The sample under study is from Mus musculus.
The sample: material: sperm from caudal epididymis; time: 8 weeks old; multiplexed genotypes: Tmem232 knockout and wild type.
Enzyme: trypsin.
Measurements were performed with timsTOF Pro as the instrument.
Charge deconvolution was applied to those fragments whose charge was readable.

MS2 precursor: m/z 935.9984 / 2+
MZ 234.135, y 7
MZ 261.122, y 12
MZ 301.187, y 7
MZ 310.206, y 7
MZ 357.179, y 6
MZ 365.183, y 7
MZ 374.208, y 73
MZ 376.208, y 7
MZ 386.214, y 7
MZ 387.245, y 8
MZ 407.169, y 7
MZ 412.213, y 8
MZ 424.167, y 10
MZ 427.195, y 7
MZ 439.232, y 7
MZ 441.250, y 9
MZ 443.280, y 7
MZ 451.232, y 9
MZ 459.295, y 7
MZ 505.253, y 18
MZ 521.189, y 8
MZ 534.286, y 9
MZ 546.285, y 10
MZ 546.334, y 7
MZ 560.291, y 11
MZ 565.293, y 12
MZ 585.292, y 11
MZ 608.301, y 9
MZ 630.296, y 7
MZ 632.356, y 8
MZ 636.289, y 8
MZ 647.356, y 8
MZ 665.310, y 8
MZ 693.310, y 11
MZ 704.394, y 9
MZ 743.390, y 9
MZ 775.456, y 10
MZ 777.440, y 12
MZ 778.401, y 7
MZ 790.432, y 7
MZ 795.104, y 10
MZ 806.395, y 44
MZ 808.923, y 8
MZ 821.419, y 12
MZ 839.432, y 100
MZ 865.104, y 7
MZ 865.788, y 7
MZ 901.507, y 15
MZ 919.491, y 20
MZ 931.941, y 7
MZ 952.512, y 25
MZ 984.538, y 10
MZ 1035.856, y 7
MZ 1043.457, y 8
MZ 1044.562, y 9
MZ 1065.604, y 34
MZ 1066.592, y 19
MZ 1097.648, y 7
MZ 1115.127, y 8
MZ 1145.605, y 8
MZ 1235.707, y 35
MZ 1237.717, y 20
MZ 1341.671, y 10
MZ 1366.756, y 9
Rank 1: M[Oxidation]LLMMGLLLPLTYAM[Oxidation]K
Match confidence: 98%
PTMs: oxidation on M1 and oxidation on M15; Chemical formula: C85H147N17O21S4; Monoisotopic mass: 1869.9840 Da; Error: -1.0 ppm; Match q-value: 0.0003; Protein: Cytochrome c1, heme protein, mitochondrial (Cyc1, Q9D0M3); Location: 292-307; Protein's organism: Mus musculus; Order not shown by the fragments: M1-L2, P10-Y13, A14-K16
Interpreted peaks: 365.183 -> y3; 839.432 -> y7; 952.512 -> y8; 1065.604 -> y9; 1235.707 -> y11; 1366.756 -> y12; 261.122 -> b2; 374.208 -> b3; 505.253 -> b4; 636.289 -> b5; 693.310 -> b6; 806.395 -> b7; 919.491 -> b8; 301.187 -> y3-CH4SO; 565.293 -> y5-CH4SO; 821.419 -> y7-H2O; 441.250 -> b4-CH4SO; 778.401 -> a7